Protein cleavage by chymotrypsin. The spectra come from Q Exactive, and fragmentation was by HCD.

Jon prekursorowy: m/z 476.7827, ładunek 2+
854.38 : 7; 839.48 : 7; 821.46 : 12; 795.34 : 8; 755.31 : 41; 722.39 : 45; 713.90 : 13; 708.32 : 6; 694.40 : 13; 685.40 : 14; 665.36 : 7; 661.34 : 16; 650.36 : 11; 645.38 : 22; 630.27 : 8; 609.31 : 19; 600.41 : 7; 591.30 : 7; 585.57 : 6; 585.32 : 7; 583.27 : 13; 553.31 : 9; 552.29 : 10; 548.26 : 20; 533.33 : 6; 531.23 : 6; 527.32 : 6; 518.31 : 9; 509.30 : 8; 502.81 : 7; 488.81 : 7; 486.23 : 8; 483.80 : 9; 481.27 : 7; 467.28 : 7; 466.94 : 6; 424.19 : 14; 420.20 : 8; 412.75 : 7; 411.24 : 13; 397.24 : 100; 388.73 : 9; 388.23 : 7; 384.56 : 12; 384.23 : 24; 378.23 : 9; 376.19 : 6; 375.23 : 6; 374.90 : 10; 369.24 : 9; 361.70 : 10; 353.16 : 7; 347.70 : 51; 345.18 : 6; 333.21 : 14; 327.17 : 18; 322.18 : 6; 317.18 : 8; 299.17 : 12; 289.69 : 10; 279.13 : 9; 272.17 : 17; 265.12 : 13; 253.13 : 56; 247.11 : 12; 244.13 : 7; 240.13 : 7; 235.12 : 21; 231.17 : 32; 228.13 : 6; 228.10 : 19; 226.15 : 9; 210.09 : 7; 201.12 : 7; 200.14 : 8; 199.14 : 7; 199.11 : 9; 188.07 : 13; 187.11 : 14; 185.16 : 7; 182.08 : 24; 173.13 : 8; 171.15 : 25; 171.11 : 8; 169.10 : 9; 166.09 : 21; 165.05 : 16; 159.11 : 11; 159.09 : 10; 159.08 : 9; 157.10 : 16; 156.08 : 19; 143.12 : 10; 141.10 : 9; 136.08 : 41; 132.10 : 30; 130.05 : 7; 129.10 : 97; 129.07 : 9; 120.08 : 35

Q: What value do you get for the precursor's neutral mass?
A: The neutral mass is 951.551 Da, from (m/z − 1.00728) × 2.

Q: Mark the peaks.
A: 132.10 [y1 +L], 231.17 [y2 +V], 600.41 [y6], 369.24 [y7^2 +H], 412.75 [y8^2 +S], 129.07 [b2 +GA], 353.16 [b4 +SH], 424.19 [b5 +A], 552.29 [b6 +K], 609.31 [b7 +G], 722.39 [b8 +I], 361.70 [b8^2], 821.46 [b9 +V], 411.24 [b9^2], 591.30 [b7-18], 694.40 [a8]

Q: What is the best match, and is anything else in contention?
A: GASHAKGIVL
Confidence: almost certain

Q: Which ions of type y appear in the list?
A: y1, y2, y6, y7 and y8.

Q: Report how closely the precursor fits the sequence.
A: Calculation gives m/z 476.7824, hence an error of +0.7 ppm.